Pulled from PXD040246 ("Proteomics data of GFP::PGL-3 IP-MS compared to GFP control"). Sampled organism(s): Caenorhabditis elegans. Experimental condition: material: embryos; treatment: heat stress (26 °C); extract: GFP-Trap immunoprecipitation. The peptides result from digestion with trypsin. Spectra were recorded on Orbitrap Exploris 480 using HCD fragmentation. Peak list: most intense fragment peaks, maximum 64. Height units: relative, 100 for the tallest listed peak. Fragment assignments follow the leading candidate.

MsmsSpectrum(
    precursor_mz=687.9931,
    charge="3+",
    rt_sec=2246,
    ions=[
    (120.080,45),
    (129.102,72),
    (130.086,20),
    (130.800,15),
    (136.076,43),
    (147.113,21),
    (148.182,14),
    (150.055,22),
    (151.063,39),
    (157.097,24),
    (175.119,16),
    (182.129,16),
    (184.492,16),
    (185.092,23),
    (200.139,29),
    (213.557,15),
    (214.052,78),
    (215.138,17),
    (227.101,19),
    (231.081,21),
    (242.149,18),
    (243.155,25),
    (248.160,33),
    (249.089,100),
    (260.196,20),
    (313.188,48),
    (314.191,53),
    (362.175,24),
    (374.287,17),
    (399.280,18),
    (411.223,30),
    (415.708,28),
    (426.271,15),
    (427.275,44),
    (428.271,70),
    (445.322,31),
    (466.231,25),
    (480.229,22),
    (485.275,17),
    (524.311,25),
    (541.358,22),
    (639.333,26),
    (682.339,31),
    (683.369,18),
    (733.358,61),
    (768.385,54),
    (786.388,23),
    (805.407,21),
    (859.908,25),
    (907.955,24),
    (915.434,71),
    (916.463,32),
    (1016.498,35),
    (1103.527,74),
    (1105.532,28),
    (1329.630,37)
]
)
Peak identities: 147.113 is y1 +K; 248.160 is y2 +T; 411.223 is y3 +Y; 524.311 is y4 +I; 639.333 is y5 +D; 768.385 is y6 +E; 915.434 is y7 +F; 1016.498 is y8 +T; 1103.527 is y9 +S; 1329.630 is y11 +PE; 786.388 is y13²⁺ +KN; 249.089 is b2 +TM(+15.99); 362.175 is b3 +I; 733.358 is b6 +EKN; 415.708 is b7²⁺ +P; 480.229 is b8²⁺ +E; 129.102 is y1-H2O; 130.086 is y1-NH3; 185.092 is b2-CH4SO; 231.081 is b2-H2O; 227.101 is PE internal; 485.275 is IEKN internal; 120.080 is imm(F); 136.076 is imm(Y)
Top hit: TM(+15.99)IEKNPESTFEDIYTK
Confidence in the match: 99%
Could also be: none found
Chemical formula: C90H140N20O33S
Mass error: -1.8 ppm
Explained intensity: 51%
Cleavages seen: 14 of 16
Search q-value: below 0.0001
Organism: Caenorhabditis elegans
Measured neutral mass: 2060.957 Da
Order not shown by the fragments: T1-M2, K5-N6